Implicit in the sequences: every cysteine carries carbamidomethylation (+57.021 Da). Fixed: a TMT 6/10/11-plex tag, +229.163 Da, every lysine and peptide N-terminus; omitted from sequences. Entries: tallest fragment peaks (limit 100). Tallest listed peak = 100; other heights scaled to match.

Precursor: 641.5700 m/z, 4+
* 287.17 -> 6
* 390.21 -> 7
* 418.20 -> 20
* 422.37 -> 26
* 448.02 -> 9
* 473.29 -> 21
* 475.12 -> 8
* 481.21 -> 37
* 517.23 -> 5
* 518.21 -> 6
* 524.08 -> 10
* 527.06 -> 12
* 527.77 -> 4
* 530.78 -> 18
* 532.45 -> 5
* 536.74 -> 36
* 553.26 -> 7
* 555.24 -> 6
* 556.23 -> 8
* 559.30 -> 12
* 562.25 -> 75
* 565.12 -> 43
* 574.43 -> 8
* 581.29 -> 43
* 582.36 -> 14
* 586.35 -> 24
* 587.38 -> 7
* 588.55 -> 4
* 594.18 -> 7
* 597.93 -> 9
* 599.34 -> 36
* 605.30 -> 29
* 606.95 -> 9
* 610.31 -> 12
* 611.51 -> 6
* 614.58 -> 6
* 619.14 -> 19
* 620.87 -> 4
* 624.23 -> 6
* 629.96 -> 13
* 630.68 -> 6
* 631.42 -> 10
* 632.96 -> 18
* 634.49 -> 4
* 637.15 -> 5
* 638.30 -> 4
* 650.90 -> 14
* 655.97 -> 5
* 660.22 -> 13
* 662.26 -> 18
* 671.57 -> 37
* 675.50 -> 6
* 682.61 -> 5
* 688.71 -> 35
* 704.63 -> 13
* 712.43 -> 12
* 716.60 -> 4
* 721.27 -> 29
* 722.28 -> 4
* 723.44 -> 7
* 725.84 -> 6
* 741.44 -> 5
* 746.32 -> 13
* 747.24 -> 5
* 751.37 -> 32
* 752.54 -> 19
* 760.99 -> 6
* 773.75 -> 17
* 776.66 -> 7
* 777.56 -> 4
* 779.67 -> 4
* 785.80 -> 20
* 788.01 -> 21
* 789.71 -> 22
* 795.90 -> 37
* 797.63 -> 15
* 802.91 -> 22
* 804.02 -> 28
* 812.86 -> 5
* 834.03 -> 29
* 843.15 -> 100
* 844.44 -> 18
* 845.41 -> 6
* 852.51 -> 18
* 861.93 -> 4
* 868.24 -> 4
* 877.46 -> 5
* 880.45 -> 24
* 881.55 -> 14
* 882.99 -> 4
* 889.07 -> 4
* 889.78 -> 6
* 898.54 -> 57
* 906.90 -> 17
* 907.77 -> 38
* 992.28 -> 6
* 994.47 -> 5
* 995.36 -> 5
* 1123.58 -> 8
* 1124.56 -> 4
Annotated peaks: -
Interpretation: no peptide assigned

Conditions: Sample species: Homo sapiens. Sample conditions: material: cell line lysate. Enzyme: trypsin. Instrument used: Orbitrap Fusion. Fragmentation used: CID. Fragment tolerance: 0.5 m/z.